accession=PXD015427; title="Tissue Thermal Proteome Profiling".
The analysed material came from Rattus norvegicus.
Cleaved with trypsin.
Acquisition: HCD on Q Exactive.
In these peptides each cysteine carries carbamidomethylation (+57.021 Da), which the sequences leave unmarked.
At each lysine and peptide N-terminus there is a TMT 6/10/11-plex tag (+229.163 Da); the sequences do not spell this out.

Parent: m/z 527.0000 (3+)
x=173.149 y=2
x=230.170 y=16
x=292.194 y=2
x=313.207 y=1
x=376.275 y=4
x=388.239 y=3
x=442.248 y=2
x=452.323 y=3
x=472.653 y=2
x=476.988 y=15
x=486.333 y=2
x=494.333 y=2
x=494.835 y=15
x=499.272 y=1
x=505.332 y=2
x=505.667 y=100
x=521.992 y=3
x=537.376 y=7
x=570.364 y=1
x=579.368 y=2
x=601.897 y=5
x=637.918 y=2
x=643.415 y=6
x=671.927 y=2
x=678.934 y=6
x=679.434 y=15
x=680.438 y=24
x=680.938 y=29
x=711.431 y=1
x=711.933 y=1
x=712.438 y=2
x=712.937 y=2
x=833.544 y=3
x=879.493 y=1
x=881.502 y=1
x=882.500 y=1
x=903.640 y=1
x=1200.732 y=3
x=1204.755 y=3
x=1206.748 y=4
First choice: M[Oxidation]EGIGLKK 90%
Precursor mass error: -0.1 ppm
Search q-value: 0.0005
Protein's organism: Rattus norvegicus
Measured neutral mass: 1577.978 Da
Residues the ladder does not order: G3-I4, G5-K7
What each peak is:
230.170 intact tag
376.275 y1
442.248 b2-CH4SO
452.323 y4^2+
499.272 b3-CH4SO
505.667 parent-CH4SO^3+
537.376 y6^2+
601.897 y7^2+
903.640 y4